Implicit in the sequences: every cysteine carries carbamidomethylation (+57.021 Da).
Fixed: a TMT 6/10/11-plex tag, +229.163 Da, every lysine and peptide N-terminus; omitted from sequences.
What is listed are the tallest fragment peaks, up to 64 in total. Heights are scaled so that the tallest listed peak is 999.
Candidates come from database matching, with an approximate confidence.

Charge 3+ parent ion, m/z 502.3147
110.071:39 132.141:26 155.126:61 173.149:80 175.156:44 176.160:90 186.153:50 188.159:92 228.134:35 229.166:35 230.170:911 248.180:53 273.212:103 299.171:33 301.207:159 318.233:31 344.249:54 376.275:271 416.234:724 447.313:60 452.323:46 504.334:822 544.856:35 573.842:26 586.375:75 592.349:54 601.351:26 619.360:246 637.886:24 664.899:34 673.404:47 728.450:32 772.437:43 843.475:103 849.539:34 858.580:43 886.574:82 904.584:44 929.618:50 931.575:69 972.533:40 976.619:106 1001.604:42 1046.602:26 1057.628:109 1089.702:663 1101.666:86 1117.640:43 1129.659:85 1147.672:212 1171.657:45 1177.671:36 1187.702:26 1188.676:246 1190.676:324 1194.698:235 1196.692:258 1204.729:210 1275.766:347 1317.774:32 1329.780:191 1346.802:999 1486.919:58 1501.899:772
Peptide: ADLKDGAK, probability 0.95; alternatively ADIKDGAK, probability 0.05
Modified residues: only the fixed ones; Formula: C58[13C]12H120N13[15N]3O19; Monoisotopic mass: 1503.9229 Da; Share of listed intensity explained: 47%; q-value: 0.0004; Order taken from the database: none
Fragment annotation (best match): 230.17 [tag ion]; 504.33 [y3]; 416.23 [b2]; 1089.70 [y6]; 376.28 [y1]; 619.36 [y4]; 1204.73 [y7]; 301.21 [b1]; 976.62 [y5]; 273.21 [a1]; 1101.67 [a7]; 1129.66 [b7]; 886.57 [b4]; 586.38 [internal-DLK]; 447.31 [y2]; 858.58 [a4]; 1001.60 [b5]; 1187.70 [y7-NH3]; 601.35 [y4-H2O]

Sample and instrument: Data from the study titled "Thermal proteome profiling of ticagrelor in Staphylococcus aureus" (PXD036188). The specimen is from Staphylococcus aureus. Two-dimensional thermal proteome profiling (temperature and ticagrelor concentration) was used to find proteins whose stability or abundance changes when Staphylococcus aureus lysate or live cells are exposed to the antiplatelet drug ticagrelor. This was part of a study of drug combinations in Gram-positive bacteria, where ticagrelor synergised with cationic antibiotics. Experimental condition: tmt mix: ticagrelor doses and temperatures (2D thermal proteome profiling). Peptides were generated by digestion with trypsin. MS/MS acquired on Q Exactive.